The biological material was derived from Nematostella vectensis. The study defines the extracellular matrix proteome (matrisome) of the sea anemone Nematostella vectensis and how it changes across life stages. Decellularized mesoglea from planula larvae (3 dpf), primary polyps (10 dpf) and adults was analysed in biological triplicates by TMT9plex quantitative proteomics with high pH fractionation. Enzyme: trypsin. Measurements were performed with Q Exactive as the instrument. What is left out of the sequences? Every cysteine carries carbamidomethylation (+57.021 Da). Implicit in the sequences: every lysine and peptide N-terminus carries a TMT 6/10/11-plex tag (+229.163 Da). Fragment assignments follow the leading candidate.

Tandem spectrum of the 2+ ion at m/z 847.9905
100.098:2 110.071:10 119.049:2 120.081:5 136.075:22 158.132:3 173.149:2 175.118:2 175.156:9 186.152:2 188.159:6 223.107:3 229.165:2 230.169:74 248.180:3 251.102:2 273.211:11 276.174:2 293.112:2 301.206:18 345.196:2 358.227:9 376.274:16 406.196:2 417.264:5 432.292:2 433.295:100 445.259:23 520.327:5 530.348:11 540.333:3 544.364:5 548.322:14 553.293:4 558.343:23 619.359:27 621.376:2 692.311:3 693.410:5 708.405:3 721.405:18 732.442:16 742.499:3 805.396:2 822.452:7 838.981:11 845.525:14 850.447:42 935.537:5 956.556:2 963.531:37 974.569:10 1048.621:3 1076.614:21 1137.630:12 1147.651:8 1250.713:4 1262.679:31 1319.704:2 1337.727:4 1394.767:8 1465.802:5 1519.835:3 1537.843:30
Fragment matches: 376.274: y1 +K | 433.295: y2 +G | 548.322: y3 +D | 619.359: y4 +A | 732.442: y5 +I | 845.525: y6 +L | 974.569: y7 +E | 1137.630: y8 +Y | 1250.713: y9 +L | 1394.767: y11 +GS | 301.206: b1 +A | 358.227: b2 +G | 445.259: b3 +S | 558.343: b4 +L | 721.405: b5 +Y | 850.447: b6 +E | 963.531: b7 +L | 1076.614: b8 +I | 1147.651: b9 +A | 1262.679: b10 +D | 1319.704: b11 +G | 956.556: y7-H2O | 540.333: b4-H2O | 273.211: a1 | 417.264: a3 | 530.348: a4 | 693.410: a5 | 822.452: a6 | 935.537: a7 | 1048.621: a8 | 838.981: parent-H2O^2 | 293.112: int(YE) | 406.196: int(LYE) | 136.075: Y immonium | 230.169: cleaved tag
Candidates: {"AGSLYELIADGK": 0.99}
Modified residues: only the fixed ones
Chemical formula: C71[13C]8H129N15[15N]2O23
Cleavages seen: 11 of 11
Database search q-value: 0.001
Protein match: Fibrinogen C-terminal domain-containing protein (NEMVEDRAFT_v1g248548, A7T1U4)
Location: 245-256
Taxon: Nematostella vectensis
Precursor neutral mass: 1693.966 Da
Residues whose order the peaks leave open: none